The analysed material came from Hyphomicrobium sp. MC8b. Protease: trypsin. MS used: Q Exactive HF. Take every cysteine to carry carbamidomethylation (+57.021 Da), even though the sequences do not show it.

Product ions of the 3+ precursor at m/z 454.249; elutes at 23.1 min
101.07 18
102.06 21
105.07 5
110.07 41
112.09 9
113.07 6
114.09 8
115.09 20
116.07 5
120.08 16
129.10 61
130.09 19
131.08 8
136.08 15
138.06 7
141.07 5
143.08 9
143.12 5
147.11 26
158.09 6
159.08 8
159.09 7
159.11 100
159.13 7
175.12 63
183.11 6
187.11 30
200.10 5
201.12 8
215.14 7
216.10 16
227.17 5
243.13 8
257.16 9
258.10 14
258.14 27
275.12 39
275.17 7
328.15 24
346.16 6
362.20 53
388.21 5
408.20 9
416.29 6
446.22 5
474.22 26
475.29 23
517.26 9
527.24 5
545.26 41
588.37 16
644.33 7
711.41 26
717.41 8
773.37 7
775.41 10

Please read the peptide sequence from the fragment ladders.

From precursor m/z 454.249 and charge 3+, the neutral mass comes to 1359.725 Da.

y ladder (C-terminus first), start = water + proton (19.018):
y1 147.11: +128.09 = K
y2 275.17: +128.06 = Q
y3 362.20: +87.03 = S
y4 475.29: +113.09 = L/I
y5 588.37: +113.08 = L/I
y6 717.41: +129.04 = E
Spacing between the final y ion and MH+: 643.32 = a gap, left open

b series, reading in from the N-terminus, initial value a proton (1.007):
b2 275.12: +274.11 = maybe H + H
b3 346.16: +71.04 = A
b 474.22: +128.06 = a gap that could be Q, or A + G
b 545.26: +71.04 = A
b 644.33: +99.07 = V
b 773.37: +129.04 = E

Reading, N- to C-terminus: (274.11 Da)A(128.06 Da)AVELLSQK (unresolved stretches are given as masses). Leu and Ile weigh the same, so both are written L.

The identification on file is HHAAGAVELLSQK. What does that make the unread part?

The gap of 274.11 is HH, calculated 274.118.
The gap of 128.06 is AG, calculated 128.059.
Calculated mass 1359.726 Da; observed 1359.725 Da.

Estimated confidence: firm, 99%
Peaks accounted for: y1 (147.11), y2 (275.17), y3 (362.20), y4 (475.29), y5 (588.37), y6 (717.41), b2 (275.12), b3 (346.16), b5 (474.22), b6 (545.26), b7 (644.33), b8 (773.37), y1-18 (129.10), y1-17 (130.09), y2-18 (257.16), y2-17 (258.14), b3-18 (328.15), b6-18 (527.24), a5 (446.22), a6 (517.26), internal AAG (200.10), immonium Q (101.07), immonium E (102.06), immonium H (110.07)